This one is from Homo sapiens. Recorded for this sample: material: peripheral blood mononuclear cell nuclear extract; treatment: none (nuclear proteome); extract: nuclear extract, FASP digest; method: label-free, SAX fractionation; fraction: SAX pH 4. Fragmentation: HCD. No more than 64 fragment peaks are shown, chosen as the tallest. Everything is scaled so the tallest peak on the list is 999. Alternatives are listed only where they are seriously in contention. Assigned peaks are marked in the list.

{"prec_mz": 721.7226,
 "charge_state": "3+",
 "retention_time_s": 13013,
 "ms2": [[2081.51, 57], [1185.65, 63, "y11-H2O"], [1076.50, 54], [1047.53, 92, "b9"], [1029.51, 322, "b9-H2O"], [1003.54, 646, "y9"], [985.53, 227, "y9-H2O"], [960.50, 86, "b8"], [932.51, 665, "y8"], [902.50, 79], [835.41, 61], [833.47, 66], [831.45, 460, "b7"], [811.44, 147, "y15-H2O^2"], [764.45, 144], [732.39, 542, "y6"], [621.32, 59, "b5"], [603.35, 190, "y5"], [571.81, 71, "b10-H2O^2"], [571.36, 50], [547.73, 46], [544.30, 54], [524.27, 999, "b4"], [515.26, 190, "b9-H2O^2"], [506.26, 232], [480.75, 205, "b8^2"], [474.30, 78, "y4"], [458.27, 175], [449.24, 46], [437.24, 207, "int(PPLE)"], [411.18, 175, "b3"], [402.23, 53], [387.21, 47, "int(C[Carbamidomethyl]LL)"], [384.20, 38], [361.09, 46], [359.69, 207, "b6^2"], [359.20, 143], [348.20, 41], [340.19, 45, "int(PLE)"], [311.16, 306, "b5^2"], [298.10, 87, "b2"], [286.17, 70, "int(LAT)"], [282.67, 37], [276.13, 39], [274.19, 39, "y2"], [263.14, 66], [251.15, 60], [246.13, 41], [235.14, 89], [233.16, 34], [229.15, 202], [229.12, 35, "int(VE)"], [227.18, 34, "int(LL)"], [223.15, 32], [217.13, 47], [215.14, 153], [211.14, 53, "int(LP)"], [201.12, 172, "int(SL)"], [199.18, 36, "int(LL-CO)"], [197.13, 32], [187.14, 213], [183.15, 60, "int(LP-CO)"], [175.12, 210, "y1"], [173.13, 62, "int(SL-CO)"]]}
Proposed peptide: HC[Carbamidomethyl]LLPPLESLATVEETVVR (prob. 99%)
Formula: C95H159N25O30S; Cleavages seen: 15 of 18; From protein: Serine/threonine-protein phosphatase 2A 65 kDa regulatory subunit A alpha isoform (PPP2R1A, P30153); Measured neutral mass: 2162.146 Da